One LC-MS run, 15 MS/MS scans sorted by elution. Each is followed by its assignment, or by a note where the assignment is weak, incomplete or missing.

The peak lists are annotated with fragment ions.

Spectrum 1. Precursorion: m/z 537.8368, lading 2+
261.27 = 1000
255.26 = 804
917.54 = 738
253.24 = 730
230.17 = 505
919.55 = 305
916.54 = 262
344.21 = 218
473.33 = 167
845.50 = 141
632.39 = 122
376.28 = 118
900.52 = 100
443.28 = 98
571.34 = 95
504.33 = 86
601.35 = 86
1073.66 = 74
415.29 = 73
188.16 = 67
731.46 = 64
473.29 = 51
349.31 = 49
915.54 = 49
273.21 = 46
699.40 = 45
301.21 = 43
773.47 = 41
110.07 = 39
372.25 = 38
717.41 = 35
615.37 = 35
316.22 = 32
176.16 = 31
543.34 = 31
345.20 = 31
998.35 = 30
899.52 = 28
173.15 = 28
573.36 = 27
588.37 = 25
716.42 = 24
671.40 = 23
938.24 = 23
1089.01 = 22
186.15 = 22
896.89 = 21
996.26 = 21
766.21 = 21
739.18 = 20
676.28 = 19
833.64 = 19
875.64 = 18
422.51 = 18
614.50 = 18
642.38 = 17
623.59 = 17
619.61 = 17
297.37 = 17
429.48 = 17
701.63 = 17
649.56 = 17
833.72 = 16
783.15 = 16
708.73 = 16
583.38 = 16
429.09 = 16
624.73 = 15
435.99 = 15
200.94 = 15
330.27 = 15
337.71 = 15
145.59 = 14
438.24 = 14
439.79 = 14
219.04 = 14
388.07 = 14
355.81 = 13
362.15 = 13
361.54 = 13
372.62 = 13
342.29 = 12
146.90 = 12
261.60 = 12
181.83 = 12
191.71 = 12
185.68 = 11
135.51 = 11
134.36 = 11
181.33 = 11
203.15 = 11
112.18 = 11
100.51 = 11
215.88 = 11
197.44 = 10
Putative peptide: no reliable match
Observed mass: 1073.659 Da

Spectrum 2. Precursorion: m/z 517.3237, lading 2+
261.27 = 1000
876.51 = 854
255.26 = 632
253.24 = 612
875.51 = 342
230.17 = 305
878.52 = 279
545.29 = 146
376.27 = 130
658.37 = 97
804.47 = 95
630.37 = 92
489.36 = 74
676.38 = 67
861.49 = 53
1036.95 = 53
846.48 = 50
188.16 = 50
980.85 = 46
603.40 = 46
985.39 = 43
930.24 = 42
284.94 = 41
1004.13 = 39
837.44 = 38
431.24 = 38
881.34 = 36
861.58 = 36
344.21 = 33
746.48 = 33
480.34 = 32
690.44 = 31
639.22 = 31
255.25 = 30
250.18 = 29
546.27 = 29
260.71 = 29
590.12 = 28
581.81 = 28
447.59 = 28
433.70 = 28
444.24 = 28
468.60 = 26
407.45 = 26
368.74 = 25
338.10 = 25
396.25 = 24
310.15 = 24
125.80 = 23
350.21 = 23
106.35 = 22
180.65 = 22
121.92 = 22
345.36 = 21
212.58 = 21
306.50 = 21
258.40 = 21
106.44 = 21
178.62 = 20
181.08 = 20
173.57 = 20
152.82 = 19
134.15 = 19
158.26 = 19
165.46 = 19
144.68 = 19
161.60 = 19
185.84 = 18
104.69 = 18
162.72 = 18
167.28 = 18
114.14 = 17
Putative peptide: not identified
Observed mass: 1032.633 Da

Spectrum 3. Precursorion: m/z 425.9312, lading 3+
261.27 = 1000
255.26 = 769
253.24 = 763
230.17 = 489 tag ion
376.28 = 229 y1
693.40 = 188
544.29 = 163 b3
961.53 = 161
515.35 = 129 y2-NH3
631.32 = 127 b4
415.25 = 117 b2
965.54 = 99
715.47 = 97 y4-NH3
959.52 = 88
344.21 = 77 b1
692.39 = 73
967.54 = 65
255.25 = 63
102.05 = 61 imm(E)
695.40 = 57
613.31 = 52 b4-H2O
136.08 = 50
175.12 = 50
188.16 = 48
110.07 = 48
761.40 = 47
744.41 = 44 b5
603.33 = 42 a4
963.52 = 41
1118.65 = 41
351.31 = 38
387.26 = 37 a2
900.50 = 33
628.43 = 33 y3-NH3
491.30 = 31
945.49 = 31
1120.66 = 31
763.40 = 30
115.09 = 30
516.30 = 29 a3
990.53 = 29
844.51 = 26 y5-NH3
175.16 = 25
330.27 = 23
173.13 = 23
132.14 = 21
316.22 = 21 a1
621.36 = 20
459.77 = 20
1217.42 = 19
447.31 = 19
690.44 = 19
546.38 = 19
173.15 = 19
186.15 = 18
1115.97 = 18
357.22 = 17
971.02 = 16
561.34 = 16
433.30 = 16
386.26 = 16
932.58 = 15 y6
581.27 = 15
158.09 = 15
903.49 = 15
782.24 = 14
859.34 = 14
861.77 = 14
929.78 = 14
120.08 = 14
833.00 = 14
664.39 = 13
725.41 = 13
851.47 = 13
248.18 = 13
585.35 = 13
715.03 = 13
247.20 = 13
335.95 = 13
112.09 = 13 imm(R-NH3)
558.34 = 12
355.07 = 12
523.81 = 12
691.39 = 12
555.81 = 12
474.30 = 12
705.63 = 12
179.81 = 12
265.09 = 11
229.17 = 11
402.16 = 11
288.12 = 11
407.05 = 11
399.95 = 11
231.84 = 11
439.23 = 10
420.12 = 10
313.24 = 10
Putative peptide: (tmt)-NAESLRK(tmt) [0.85] or none of these [0.15]
PTMs: a TMT 6/10/11-plex tag on the N-terminus and a TMT 6/10/11-plex tag on K7
Matched intensity: 28%
Observed mass: 1274.772 Da

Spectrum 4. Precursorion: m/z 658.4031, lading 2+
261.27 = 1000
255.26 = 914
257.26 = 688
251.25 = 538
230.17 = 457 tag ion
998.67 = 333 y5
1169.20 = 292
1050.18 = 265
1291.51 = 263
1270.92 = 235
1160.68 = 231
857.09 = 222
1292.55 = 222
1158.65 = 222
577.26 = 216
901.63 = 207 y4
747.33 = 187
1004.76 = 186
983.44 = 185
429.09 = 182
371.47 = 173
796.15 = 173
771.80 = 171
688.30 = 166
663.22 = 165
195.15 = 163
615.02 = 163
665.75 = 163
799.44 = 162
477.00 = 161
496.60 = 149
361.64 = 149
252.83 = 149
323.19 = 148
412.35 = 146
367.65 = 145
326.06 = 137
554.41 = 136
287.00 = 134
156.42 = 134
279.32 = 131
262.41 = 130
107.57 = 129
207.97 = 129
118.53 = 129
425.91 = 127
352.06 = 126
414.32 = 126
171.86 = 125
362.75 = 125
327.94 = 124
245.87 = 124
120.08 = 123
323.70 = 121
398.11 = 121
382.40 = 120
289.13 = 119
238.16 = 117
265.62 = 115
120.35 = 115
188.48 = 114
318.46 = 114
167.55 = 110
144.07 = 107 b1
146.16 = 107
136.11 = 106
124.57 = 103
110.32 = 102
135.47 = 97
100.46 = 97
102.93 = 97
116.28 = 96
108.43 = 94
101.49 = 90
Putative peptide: (ac)-TSSPPAK(tmt)K(tmt) [0.45] or none of these [0.55]
Observed mass: 1314.792 Da

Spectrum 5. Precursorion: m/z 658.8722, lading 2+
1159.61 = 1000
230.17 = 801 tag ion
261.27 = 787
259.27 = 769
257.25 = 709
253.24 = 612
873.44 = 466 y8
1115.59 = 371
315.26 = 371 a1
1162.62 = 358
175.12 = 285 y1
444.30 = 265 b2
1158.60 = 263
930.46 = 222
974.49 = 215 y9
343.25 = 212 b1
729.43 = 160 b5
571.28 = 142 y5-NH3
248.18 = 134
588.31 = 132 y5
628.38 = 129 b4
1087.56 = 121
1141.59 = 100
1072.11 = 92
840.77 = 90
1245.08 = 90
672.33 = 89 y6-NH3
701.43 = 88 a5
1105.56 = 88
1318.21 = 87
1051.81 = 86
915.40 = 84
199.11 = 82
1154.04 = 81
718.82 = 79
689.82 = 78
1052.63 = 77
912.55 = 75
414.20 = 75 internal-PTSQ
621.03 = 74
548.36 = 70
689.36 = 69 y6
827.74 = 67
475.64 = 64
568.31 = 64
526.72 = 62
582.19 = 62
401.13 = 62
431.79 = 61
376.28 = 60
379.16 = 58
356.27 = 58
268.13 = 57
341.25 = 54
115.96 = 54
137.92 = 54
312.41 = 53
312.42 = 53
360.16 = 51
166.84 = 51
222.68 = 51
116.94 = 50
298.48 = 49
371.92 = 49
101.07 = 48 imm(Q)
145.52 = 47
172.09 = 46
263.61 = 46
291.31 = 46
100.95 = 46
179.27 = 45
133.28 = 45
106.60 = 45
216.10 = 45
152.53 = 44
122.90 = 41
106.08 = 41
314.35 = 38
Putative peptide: (tmt)-ITPSTPTSQR [0.70] or none of these [0.30]
Observed mass: 1315.730 Da

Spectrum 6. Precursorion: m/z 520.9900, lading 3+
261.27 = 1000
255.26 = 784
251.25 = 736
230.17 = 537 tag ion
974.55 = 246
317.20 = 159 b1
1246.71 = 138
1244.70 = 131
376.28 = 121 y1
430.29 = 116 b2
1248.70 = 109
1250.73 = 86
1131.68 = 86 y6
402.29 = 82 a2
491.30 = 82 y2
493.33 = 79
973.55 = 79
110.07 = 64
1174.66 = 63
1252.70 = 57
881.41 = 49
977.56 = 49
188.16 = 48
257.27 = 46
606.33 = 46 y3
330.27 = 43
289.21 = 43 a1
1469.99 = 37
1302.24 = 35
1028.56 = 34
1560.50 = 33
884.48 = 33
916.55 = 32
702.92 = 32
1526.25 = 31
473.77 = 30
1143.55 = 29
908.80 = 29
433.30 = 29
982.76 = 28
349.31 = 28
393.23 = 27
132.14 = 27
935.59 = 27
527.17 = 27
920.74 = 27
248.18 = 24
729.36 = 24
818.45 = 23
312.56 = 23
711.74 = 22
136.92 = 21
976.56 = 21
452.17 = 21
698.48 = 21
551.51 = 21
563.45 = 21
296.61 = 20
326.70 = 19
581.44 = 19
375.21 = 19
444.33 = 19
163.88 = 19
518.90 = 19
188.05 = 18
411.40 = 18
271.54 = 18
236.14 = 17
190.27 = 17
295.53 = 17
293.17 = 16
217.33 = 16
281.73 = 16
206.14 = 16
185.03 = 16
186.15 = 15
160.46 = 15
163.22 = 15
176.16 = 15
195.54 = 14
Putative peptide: (tmt)-SIPAK(tmt)DDK(tmt) [0.70] or none of these [0.30]
Observed mass: 1559.948 Da

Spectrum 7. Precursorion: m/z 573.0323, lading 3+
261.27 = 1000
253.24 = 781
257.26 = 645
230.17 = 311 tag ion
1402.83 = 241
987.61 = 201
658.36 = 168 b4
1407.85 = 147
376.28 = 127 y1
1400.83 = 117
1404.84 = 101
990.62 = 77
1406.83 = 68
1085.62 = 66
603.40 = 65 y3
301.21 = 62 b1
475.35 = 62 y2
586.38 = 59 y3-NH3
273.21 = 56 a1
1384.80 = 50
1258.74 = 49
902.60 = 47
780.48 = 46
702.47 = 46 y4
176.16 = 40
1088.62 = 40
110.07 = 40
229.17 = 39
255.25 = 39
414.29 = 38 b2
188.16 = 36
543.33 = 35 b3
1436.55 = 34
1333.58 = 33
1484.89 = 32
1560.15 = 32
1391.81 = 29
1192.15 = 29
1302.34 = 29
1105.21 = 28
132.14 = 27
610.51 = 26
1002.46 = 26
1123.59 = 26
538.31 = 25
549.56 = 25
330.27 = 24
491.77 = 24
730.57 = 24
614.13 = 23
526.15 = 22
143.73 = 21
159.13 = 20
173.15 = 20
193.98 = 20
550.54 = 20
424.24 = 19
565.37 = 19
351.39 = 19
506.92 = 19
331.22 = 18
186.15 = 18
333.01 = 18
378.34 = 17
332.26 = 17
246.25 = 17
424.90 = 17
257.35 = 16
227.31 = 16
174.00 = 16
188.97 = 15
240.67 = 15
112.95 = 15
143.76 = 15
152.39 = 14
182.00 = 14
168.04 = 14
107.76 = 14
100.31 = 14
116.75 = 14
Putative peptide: (tmt)-ALEDK(tmt)VQVK(tmt) [0.90]
PTMs: a TMT 6/10/11-plex tag on the N-terminus, a TMT 6/10/11-plex tag on K5 and a TMT 6/10/11-plex tag on K9
Matched intensity: 17%
Species: Mytilus galloprovincialis
Observed mass: 1716.075 Da

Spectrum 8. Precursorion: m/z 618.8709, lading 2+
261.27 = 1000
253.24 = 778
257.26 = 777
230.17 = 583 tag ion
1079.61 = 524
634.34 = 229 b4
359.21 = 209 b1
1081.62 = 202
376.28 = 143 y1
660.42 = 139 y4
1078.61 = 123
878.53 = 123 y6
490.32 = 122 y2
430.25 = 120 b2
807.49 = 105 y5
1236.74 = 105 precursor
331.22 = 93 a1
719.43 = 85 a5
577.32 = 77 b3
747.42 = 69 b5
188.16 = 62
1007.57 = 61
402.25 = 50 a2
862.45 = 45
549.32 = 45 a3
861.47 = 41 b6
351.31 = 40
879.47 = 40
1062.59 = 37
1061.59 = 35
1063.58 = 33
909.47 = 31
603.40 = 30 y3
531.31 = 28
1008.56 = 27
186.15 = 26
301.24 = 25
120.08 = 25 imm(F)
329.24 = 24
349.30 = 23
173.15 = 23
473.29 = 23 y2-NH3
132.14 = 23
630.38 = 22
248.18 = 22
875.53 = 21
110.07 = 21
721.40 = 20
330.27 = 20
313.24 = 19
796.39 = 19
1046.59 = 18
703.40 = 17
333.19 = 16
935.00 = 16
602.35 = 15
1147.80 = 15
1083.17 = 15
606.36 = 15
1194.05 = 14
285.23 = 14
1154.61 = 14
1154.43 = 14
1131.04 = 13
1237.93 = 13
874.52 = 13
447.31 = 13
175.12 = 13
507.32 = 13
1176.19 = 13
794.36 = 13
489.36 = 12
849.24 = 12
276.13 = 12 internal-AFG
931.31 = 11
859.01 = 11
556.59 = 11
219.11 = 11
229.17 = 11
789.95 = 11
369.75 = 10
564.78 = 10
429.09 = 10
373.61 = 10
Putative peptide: (tmt)-EAFGINK(tmt) [0.85] or none of these [0.15]
PTMs: a TMT 6/10/11-plex tag on the N-terminus and a TMT 6/10/11-plex tag on K7
Matched intensity: 35%
Species: Mytilus galloprovincialis
Observed mass: 1235.727 Da

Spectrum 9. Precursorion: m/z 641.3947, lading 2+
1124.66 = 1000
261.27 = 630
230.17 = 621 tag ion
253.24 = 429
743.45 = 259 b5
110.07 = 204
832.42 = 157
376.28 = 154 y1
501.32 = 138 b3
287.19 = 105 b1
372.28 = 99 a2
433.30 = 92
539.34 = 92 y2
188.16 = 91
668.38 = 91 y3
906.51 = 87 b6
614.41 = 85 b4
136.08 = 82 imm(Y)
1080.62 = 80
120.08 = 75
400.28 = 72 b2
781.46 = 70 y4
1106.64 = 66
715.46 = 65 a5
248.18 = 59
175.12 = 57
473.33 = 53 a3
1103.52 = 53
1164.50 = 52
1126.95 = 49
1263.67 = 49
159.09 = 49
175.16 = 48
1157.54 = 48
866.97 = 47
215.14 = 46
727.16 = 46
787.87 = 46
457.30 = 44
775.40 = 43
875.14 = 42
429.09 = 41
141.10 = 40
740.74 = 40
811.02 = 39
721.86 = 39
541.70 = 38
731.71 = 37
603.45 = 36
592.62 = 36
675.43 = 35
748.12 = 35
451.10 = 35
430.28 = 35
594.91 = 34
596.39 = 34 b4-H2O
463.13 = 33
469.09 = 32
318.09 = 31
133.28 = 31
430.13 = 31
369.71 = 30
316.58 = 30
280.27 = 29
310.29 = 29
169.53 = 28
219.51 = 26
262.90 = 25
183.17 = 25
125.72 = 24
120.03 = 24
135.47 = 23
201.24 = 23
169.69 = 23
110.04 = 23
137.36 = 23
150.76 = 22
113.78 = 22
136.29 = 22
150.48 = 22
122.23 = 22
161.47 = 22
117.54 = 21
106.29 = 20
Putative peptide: (tmt)-GLTLEYK(tmt) [0.85] or none of these [0.15]
PTMs: a TMT 6/10/11-plex tag on the N-terminus and a TMT 6/10/11-plex tag on K7
Matched intensity: 30%
Species: Mytilus galloprovincialis
Observed mass: 1280.775 Da

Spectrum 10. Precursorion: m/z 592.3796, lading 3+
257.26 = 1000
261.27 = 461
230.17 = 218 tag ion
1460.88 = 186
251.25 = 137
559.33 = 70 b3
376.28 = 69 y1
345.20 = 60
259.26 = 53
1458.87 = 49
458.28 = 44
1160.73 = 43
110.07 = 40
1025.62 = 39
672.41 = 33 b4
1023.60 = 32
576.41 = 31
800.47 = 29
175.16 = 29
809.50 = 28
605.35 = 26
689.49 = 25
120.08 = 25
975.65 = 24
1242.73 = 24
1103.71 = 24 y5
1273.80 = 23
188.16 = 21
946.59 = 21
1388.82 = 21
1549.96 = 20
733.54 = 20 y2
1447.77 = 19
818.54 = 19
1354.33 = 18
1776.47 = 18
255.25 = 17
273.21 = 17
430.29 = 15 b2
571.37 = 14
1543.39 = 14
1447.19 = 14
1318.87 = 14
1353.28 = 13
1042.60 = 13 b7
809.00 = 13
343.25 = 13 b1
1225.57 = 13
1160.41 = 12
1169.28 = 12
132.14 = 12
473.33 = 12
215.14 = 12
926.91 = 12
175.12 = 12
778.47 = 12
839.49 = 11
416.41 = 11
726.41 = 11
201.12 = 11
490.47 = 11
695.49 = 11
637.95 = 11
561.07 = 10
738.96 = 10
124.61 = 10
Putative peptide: (tmt)-LSEIEQLK(tmt)K(tmt) [0.80] or none of these [0.20]
Observed mass: 1774.117 Da

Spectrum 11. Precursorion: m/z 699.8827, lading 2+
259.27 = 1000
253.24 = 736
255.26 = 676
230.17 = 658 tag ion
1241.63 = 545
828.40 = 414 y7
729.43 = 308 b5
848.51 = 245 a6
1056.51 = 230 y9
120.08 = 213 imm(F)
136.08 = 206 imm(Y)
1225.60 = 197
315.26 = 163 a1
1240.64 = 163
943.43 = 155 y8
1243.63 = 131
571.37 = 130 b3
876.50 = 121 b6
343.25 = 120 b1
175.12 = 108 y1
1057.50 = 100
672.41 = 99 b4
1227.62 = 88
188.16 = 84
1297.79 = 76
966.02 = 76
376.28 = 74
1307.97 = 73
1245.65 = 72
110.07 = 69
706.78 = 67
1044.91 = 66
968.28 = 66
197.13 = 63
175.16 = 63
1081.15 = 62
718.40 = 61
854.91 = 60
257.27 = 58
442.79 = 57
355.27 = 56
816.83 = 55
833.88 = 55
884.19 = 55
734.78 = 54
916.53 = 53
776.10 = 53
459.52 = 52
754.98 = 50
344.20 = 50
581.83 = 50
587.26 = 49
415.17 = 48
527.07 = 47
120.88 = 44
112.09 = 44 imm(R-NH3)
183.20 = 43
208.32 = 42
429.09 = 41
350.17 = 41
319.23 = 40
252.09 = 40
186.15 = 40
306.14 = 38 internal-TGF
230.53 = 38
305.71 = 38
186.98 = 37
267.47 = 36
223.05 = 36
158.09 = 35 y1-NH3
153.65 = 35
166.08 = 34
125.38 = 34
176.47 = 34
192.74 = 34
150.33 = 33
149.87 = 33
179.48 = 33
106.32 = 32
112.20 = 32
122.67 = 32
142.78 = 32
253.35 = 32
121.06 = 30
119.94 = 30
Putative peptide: (tmt)-ILDTGFYQGR [0.95]
PTMs: a TMT 6/10/11-plex tag on the N-terminus
Matched intensity: 34%
Species: Mytilus galloprovincialis
Observed mass: 1397.751 Da

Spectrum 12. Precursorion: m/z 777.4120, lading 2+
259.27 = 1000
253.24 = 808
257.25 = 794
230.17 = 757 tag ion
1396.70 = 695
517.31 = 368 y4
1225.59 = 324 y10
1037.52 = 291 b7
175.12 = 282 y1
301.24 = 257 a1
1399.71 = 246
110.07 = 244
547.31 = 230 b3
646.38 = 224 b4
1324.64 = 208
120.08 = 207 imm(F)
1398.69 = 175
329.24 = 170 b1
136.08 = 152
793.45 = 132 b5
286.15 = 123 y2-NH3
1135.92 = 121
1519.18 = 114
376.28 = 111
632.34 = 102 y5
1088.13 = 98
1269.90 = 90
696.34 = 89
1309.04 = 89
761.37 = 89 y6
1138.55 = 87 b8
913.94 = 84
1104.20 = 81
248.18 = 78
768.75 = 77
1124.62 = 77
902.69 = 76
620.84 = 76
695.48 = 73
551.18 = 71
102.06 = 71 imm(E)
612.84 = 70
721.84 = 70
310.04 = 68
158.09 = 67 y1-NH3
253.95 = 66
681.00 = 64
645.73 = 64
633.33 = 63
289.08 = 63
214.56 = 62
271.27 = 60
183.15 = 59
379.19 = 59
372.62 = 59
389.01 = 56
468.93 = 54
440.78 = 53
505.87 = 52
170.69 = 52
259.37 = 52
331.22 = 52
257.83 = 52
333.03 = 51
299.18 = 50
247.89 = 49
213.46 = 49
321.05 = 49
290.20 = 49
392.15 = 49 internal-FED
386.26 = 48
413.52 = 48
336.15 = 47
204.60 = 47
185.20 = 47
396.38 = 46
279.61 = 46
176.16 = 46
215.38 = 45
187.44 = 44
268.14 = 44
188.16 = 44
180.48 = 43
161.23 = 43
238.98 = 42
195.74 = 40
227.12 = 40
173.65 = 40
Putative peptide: (tmt)-VMSVFEDTIQR [0.95]
PTMs: a TMT 6/10/11-plex tag on the N-terminus
Matched intensity: 32%
Species: Mytilus galloprovincialis
Observed mass: 1552.809 Da

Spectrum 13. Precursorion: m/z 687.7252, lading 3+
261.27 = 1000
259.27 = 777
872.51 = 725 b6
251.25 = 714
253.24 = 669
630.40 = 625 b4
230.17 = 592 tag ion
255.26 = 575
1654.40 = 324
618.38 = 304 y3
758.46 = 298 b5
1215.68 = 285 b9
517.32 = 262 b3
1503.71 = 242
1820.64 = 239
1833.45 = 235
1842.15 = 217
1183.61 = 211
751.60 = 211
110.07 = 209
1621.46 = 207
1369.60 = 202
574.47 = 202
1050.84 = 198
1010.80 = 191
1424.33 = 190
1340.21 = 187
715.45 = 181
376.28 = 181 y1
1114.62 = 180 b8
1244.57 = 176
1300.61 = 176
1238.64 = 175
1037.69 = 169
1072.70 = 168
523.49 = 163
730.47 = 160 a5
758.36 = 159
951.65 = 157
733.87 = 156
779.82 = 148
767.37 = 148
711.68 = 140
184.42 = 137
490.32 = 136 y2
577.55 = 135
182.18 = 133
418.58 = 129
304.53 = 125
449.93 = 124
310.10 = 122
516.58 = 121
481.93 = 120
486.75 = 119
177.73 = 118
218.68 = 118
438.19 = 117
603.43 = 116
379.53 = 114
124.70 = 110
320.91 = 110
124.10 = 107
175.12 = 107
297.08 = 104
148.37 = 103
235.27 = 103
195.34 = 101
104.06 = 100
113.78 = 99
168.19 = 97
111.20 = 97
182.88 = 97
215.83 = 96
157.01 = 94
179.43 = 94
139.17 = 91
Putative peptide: (tmt)-LSSLQNIETDLQNK(tmt) [0.95]
PTMs: a TMT 6/10/11-plex tag on the N-terminus and a TMT 6/10/11-plex tag on K14
Matched intensity: 23%
Species: Mytilus galloprovincialis
Observed mass: 2060.154 Da

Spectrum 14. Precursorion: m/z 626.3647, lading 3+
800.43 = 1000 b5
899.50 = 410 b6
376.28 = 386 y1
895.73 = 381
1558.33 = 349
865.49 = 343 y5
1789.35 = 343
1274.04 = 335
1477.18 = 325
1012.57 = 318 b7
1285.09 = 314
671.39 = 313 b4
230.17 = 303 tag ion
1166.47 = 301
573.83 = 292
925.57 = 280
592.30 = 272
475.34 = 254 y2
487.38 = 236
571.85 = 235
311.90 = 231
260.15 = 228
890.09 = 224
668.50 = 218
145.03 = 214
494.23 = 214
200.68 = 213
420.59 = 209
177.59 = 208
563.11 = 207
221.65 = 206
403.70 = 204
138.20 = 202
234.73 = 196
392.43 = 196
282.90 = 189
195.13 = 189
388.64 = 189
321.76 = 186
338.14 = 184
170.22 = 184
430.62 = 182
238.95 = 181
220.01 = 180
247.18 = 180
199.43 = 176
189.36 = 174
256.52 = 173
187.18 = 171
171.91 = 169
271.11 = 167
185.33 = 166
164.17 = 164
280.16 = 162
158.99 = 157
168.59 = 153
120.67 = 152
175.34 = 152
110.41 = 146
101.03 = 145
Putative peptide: (tmt)-IDVNEVLENFVK(tmt) [0.85] or none of these [0.15]
PTMs: a TMT 6/10/11-plex tag on the N-terminus and a TMT 6/10/11-plex tag on K12
Matched intensity: 23%
Species: Mytilus galloprovincialis
Observed mass: 1876.072 Da

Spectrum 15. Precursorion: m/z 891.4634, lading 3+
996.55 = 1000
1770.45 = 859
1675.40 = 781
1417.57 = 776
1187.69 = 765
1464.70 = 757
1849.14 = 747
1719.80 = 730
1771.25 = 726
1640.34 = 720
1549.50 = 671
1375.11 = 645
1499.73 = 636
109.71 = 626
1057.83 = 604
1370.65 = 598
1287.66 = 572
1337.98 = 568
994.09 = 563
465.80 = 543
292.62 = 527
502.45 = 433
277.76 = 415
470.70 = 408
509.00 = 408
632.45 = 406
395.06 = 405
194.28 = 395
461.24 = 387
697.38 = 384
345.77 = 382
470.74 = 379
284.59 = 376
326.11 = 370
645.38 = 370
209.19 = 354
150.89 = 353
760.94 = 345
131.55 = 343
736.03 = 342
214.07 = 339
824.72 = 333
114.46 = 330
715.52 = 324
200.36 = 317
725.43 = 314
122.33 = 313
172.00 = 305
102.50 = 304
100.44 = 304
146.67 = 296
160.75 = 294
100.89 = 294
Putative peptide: unassigned
Observed mass: 2671.368 Da

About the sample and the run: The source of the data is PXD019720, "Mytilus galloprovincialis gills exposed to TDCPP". The sample derives from Mytilus galloprovincialis. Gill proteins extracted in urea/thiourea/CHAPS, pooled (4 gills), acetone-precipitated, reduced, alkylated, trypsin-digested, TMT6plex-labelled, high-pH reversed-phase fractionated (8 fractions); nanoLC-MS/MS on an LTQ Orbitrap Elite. The enzyme used for digestion was trypsin. Acquisition instrument: LTQ Orbitrap Elite.